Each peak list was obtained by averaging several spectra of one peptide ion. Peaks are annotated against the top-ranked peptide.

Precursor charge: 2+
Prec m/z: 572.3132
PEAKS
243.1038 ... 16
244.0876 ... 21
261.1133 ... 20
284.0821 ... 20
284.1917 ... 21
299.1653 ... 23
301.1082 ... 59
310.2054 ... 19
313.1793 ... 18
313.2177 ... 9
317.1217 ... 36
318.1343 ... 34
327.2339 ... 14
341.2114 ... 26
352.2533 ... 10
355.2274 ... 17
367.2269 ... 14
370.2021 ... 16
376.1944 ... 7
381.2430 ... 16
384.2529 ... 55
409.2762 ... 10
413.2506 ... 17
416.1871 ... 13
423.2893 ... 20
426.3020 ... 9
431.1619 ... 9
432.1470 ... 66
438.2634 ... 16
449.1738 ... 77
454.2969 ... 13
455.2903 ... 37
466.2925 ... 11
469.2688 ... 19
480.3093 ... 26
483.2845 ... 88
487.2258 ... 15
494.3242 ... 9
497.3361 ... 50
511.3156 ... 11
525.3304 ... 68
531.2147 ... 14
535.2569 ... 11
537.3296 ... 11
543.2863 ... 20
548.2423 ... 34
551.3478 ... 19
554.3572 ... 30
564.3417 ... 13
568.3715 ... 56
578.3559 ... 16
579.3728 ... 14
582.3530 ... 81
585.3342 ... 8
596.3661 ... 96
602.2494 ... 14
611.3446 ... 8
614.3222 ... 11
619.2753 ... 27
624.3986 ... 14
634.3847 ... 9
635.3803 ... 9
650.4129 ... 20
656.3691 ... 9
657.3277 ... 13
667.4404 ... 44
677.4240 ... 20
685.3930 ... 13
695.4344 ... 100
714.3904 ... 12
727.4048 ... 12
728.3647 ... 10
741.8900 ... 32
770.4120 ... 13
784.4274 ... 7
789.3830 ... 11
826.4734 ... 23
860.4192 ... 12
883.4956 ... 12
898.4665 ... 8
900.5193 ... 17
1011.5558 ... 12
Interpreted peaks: 261.1133 [y2 +QN], 318.1343 [y3 +G], 449.1738 [y4 +M], 548.2423 [y5 +V], 619.2753 [y6 +A], 789.3830 [y8 +GL], 860.4192 [y9 +A], 284.1917 [b3 +IGL], 355.2274 [b4 +A], 525.3304 [b6 +GL], 596.3661 [b7 +A], 695.4344 [b8 +V], 826.4734 [b9 +M], 883.4956 [b10 +G], 1011.5558 [b11 +Q], 243.1038 [y2-H2O], 244.0876 [y2-NH3], 301.1082 [y3-NH3], 431.1619 [y4-H2O], 432.1470 [y4-NH3], 531.2147 [y5-NH3], 602.2494 [y6-NH3], 578.3559 [b7-H2O], 677.4240 [b8-H2O], 327.2339 [a4], 497.3361 [a6], 568.3715 [a7], 667.4404 [a8], 299.1653 [internal GLAG], 313.1793 [internal AGLA], 317.1217 [internal MGQ], 341.2114 [internal GLAV], 416.1871 [internal VMGQ]
Hits:
#1 IGLAGLAVMGQN (confidence 99%)
Modified residues: none
Residues whose order the peaks leave open: I1-L3, G5-L6

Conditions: The sample analysed here came from Zea mays. How were the ions fragmented? By CID.